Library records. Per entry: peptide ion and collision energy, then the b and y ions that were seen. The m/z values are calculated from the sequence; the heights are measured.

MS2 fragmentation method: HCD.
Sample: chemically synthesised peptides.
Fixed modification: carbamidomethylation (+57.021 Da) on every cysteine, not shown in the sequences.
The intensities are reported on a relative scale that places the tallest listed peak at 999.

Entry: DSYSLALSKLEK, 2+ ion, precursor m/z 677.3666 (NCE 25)
147.113,230 "y1"
203.066,100 "b2"
276.155,130 "y2"
366.130,160 "b3"
389.239,140 "y3"
451.289,40 "y8(2+)"
453.162,290 "b4"
494.806,230 "y9(2+)"
517.334,100 "y4"
566.246,90 "b5"
576.337,549 "y10(2+)"
604.366,430 "y5"
619.853,370 "y11(2+)"
637.283,210 "b6"
717.451,549 "y6"
750.367,70 "b7"
788.488,999 "y7"
837.399,40 "b8"
901.572,390 "y8"
965.494,20 "b9"
988.604,539 "y9"
1078.578,80 "b10"
1151.667,70 "y10"
1207.620,160 "b11"

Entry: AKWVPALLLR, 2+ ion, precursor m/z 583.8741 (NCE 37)
175.119,90 "y1"
200.139,180 "b2"
288.203,10 "y2"
341.734,30 "y6(2+)"
386.219,170 "b3"
401.287,10 "y3"
485.287,80 "b4"
514.371,20 "y4"
585.408,30 "y5"
682.461,999 "y6"
781.529,250 "y7"
967.609,450 "y8"

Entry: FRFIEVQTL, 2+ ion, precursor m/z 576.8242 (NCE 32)
132.102,190 "y1"
233.150,470 "y2"
304.177,50 "b2"
347.190,50 "b5(2+)"
361.208,20 "y3"
396.724,40 "b6(2+)"
451.245,30 "b3"
511.277,30 "b8(2+)"
564.329,150 "b4"
693.372,999 "b5"
792.440,629 "b6"
920.499,679 "b7"
1021.547,70 "b8"

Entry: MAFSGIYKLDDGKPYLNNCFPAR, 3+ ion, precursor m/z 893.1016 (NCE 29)
175.119,154 "y1"
203.085,307 "b2"
343.209,141 "y3"
350.153,141 "b3"
494.207,128 "b5"
607.291,141 "b6"
626.301,948 "y10(2+)"
650.308,205 "y5"
718.859,295 "y12(2+)"
764.351,179 "y6"
770.354,115 "b7"
776.372,205 "y13(2+)"
833.886,166 "y14(2+)"
878.394,563 "y7"
890.428,256 "y15(2+)"
900.455,141 "b16(2+)"
954.475,269 "y16(2+)"
991.478,333 "y8"
1036.007,525 "y17(2+)"
1092.549,141 "y18(2+)"
1121.060,205 "y19(2+)"
1154.541,256 "y9"
1164.576,295 "y20(2+)"
1238.110,320 "y21(2+)"
1251.594,999 "y10"
1298.609,115 "b12"
1426.703,256 "b13"

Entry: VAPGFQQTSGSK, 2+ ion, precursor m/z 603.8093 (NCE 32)
147.113,20 "y1"
171.113,40 "b2"
234.145,20 "y2"
291.166,20 "y3"
378.198,30 "y4"
479.246,40 "y5"
518.757,999 "y10(2+)"
554.275,50 "y11(2+)"
607.305,40 "y6"
735.363,50 "y7"
882.432,60 "y8"
939.453,140 "y9"
1036.506,110 "y10"

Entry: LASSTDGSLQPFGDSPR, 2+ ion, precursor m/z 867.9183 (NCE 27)
185.128,70 "b2"
272.160,60 "b3"
359.204,110 "y3"
474.231,20 "y4"
531.252,90 "y5"
575.267,50 "b6"
632.289,10 "b7"
678.321,30 "y6"
688.826,10 "y13(2+)"
719.321,30 "b8"
732.342,10 "y14(2+)"
775.373,999 "y7"
775.858,30 "y15(2+)"
811.376,20 "y16(2+)"
832.405,40 "b9"
903.432,230 "y8"
960.463,80 "b10"
1016.516,130 "y9"
1103.548,70 "y10"
1160.569,160 "y11"
1275.596,140 "y12"
1376.644,70 "y13"
1463.665,40 "b15"
1550.708,40 "y15"

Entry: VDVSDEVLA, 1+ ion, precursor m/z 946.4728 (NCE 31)
203.139,30 "y2"
215.103,200 "b2"
314.171,270 "b3"
401.203,110 "b4"
516.230,150 "b5"
645.273,999 "b6"
744.341,210 "b7"
857.425,30 "b8"

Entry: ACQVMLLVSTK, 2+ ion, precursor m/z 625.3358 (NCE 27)
147.113,60 "y1"
232.075,669 "b2"
248.160,80 "y2"
335.193,390 "y3"
360.134,390 "b3"
434.261,270 "y4"
459.202,200 "b4"
509.802,40 "y9(2+)"
547.345,270 "y5"
589.817,210 "y10(2+)"
590.242,30 "b5"
660.429,300 "y6"
703.327,50 "b6"
791.470,849 "y7"
816.411,60 "b7"
890.538,739 "y8"
915.479,30 "b8"
1018.597,999 "y9"

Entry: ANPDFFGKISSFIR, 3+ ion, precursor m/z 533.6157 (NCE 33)
175.119,70 "y1"
186.087,300 "b2"
288.203,30 "y2"
425.761,30 "y7(2+)"
435.271,40 "y3"
454.272,100 "y8(2+)"
522.303,140 "y4"
527.806,150 "y9(2+)"
601.340,350 "y10(2+)"
609.336,519 "y5"
658.854,340 "y11(2+)"
707.380,999 "y12(2+)"
722.420,340 "y6"
764.401,20 "y13(2+)"
850.515,70 "y7"
907.536,290 "y8"
1054.604,140 "y9"
1201.673,50 "y10"
1316.700,30 "y11"

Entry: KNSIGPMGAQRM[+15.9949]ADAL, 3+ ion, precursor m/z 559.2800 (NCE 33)
132.102,999 "y1"
203.139,375 "y2"
243.145,102 "b2"
250.645,11 "b5(2+)"
299.171,136 "b6(2+)"
318.166,23 "y3"
330.177,57 "b3"
364.692,45 "b7(2+)"
393.202,45 "b8(2+)"
443.261,68 "b4"
500.283,704 "b5"
570.801,68 "b11(2+)"
597.336,34 "b6"
644.318,57 "b12(2+)"
679.837,57 "b13(2+)"
692.340,57 "y6"
728.376,79 "b7"
737.350,522 "b14(2+)"
772.869,170 "b15(2+)"
785.397,91 "b8"
820.398,57 "y7"
856.435,23 "b9"
891.435,23 "y8"
948.457,68 "y9"

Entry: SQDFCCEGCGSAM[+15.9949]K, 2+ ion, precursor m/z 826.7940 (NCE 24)
147.113,180 "y1"
216.098,969 "b2"
294.148,250 "y2"
331.125,979 "b3"
365.185,240 "y3"
452.217,160 "y4"
478.193,370 "b4"
509.239,440 "y5"
588.201,230 "y10(2+)"
638.224,240 "b5"
661.735,210 "y11(2+)"
669.269,190 "y6"
719.249,320 "y12(2+)"
726.291,799 "y7"
783.278,70 "y13(2+)"
798.255,100 "b6"
855.333,410 "y8"
927.297,160 "b7"
984.319,50 "b8"
1015.364,839 "y9"
1144.349,90 "b9"
1175.395,999 "y10"
1201.371,40 "b10"
1288.403,70 "b11"
1322.463,470 "y11"
1359.440,40 "b12"
1437.490,889 "y12"
1506.475,80 "b13"

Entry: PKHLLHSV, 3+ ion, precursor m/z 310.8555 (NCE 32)
118.086,919 "y1"
182.111,200 "b3(2+)"
205.118,739 "y2"
226.155,999 "b2"
284.676,599 "y5(2+)"
342.177,869 "y3"
353.206,180 "y6(2+)"
363.214,300 "b3"
363.724,480 "b6(2+)"
407.240,390 "b7(2+)"
455.261,889 "y4"
476.298,290 "b4"
568.345,320 "y5"
589.382,100 "b5"
705.404,140 "y6"

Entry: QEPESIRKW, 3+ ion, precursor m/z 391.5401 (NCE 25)
205.097,20 "y1"
258.108,30 "b2"
345.208,90 "y5(2+)"
409.730,60 "y6(2+)"
458.256,999 "y7(2+)"
484.762,100 "b8(2+)"
489.293,30 "y3"
602.377,10 "y4"
689.409,80 "y5"
818.452,40 "y6"